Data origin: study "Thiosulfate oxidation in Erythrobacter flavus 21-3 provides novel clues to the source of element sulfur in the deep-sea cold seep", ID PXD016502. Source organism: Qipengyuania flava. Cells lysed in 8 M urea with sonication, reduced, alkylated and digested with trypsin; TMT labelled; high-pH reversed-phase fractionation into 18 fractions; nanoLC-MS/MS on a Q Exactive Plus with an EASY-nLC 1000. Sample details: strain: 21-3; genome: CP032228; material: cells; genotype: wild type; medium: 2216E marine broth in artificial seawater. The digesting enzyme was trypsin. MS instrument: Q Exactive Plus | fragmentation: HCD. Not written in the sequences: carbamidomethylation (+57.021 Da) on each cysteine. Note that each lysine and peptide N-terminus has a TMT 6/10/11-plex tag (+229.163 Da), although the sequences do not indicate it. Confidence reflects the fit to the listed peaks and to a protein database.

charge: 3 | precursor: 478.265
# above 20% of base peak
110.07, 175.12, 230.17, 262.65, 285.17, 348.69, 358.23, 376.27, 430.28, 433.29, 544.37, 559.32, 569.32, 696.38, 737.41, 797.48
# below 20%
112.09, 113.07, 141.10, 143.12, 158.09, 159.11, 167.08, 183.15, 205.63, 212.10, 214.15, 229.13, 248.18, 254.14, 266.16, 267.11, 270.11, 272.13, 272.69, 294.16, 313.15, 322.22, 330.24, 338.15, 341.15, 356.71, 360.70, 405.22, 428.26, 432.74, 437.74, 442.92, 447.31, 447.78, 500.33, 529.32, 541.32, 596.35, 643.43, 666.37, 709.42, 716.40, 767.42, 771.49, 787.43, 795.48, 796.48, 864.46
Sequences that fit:
1) QPNPAHEALAR: 0.99
Modified residues: only the fixed ones | Theoretical neutral mass: 1431.7786 Da | Matched intensity: 57% | Backbone bonds with an ion: 7 of 10 | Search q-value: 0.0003 | Protein: NAD-dependent protein deacylase (cobB, A0A5P6N9L3) | Protein positions: 67-77 | Protein's organism: Qipengyuania flava | Stretches of unproven order: P2-N3, A8-A10
Annotated peaks: Imm-H 110.07 | Imm-R-NH3 112.09 | y1-NH3 158.09 | y1 175.12 | internal PN 212.10 | y2-NH3 229.13 | whole tag 230.17 | internal HE 267.11 | a1 330.24 | internal AHE 338.15 | y6²⁺ 348.69 | b1 358.23 | y4 430.28 | y8²⁺ 432.74 | b6²⁺ 437.74 | y5 559.32 | b3 569.32 | b4 666.37 | y6 696.38 | a5 709.42 | b5 737.41 | y7 767.42 | y8 864.46